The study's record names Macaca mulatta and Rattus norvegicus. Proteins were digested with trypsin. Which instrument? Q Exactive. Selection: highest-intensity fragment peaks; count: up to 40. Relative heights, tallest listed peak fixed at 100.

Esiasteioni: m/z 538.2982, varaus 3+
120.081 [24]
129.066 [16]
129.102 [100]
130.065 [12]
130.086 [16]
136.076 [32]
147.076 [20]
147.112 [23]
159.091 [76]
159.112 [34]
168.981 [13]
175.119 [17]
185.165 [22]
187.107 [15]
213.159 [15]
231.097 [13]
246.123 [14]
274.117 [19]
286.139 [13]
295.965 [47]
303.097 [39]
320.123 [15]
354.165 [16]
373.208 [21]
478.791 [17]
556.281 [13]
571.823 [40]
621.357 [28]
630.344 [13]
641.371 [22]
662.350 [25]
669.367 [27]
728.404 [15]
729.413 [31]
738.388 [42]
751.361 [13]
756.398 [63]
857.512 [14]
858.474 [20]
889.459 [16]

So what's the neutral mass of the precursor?
Mass (neutral) 1611.873 Da, computed as (m/z − 1.00728) × 3.

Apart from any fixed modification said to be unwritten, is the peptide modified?
None.

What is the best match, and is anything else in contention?
EELVADVKVEKPEK
Probability correct: 0.99

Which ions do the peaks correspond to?
129.102 [y1-18], 130.086 [y1-17], 147.112 [y1], 187.107 [y3^2+], 231.097 [a2], 286.139 [VAD internal], 354.165 [b3-18], 373.208 [y3], 478.791 [y8^2+], 571.823 [y10^2+], 621.357 [y11^2+], 630.344 [y5], 669.367 [b12^2+], 729.413 [y6], 857.512 [y7]